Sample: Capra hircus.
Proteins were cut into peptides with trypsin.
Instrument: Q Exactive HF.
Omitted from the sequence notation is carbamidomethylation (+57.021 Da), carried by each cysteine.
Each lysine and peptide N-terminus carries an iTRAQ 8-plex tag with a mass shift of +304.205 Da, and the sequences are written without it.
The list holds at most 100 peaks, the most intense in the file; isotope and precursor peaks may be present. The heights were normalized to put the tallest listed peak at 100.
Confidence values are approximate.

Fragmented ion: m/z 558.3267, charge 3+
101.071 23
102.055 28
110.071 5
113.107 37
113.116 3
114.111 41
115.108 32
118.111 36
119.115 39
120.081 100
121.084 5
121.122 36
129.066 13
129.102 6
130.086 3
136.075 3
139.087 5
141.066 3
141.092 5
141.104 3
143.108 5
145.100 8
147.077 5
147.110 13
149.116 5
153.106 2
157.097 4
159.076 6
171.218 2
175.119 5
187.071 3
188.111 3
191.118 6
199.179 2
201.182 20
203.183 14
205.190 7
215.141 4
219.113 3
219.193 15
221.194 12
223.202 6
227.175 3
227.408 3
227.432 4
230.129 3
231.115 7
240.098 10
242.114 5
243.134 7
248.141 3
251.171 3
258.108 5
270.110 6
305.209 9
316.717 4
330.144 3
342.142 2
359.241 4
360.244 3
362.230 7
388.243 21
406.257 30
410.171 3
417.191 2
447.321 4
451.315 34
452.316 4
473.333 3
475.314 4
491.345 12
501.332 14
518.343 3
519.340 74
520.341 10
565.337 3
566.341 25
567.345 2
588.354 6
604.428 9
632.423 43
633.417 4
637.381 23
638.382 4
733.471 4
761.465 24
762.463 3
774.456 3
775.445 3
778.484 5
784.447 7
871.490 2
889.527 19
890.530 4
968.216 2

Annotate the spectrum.
519.340 is b2+, 632.423 is b3+, 114.111 is reporter ion, 119.115 is reporter ion, 113.107 is reporter ion, 118.111 is reporter ion, 121.122 is reporter ion, 451.315 is y1+, 115.108 is reporter ion, 406.257 is b1+, 102.055 is imm E, 566.341 is y2+, 761.465 is b4+, 637.381 is y3+, 101.071 is imm Q, 889.527 is b5+, 501.332 is b2-H2O+, 491.345 is a2+, 520.341 is b2+ isotope, 240.098 is internal EQ-H2O, 604.428 is a3+, 305.209 is tag ion, 243.134 is internal LE, 784.447 is y4+, 159.076 is internal AD-CO, 191.118 is internal FA-CO, 258.108 is internal EQ, 638.382 is y3+ isotope, 733.471 is a4+, 890.530 is b5+ isotope, 452.316 is y1+ isotope, 113.116 is reporter ion, 187.071 is internal AD, 762.463 is b4+ isotope, 219.113 is internal FA, 227.175 is internal LL, 567.345 is y2+ isotope, 199.179 is internal LL-CO

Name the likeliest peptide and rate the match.
TLLEQFADK 99%

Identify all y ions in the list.
y1, y2, y3 and y4.

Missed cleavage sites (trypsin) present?
Zero.